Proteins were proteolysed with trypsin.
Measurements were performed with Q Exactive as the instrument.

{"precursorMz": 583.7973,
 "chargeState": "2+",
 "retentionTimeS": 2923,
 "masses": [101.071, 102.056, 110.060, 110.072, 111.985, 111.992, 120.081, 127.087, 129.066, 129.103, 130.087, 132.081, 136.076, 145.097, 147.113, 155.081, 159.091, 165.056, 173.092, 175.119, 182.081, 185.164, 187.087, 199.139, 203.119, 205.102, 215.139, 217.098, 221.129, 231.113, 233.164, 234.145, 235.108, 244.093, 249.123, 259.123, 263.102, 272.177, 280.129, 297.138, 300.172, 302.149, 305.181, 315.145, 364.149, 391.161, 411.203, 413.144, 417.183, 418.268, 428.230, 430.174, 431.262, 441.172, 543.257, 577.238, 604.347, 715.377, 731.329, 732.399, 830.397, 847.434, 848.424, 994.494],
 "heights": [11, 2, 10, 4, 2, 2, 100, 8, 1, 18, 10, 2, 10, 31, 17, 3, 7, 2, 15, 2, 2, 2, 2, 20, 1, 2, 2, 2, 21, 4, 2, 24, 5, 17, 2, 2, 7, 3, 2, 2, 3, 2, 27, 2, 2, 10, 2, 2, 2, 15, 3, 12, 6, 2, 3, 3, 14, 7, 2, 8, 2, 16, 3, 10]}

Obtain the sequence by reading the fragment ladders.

A neutral mass of 1165.580 Da follows from the precursor at m/z 583.7973 with charge 2+.

Reading the y ions from the C-terminus, with water plus a proton (19.018) as the start:
y1 147.113: +128.095 = K
y2 234.145: +87.032 = S
y3 305.181: +71.036 = A
y4 418.268: +113.087 = L/I
y5 604.347: +186.079 = W
y6 732.399: +128.052 = Q
y7 847.434: +115.035 = D
y8 994.494: +147.060 = F
Delta mass, final y ion to intact peptide (MH+): 172.09 = a gap consistent with A + T

These steps get as far as [gap 172.09]FDQWLASK, leaving the gaps open. I and L are not distinguished.

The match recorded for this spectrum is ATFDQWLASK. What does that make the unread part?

172.09 Da is AT, whose residues add up to 172.085.
Total: 1165.577 Da calculated, 1165.580 Da from the precursor.

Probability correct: 0.99
Peak identities: 101.071: Imm-Q, 120.081: Imm-F, 129.103: y1-H2O, 130.087: y1-NH3, 145.097: a2, 147.113: y1, 155.081: b2-H2O, 159.091: Imm-W, 173.092: b2, 221.129: int TF-CO, 231.113: int TF-H2O, 234.145: y2, 235.108: int FD-CO, 244.093: int DQ, 249.123: int TF, 263.102: int FD, 272.177: int WL-CO, 300.172: int WL, 302.149: b3-H2O, 305.181: y3, 315.145: int QW, 364.149: int TFD, 391.161: int FDQ, 417.183: b4-H2O, 418.268: y4, 428.230: int QWL, 430.174: int DQW, 543.257: int DQWL, 577.238: int FDQW, 604.347: y5, 715.377: y6-NH3, 732.399: y6, 830.397: y7-NH3, 847.434: y7, 994.494: y8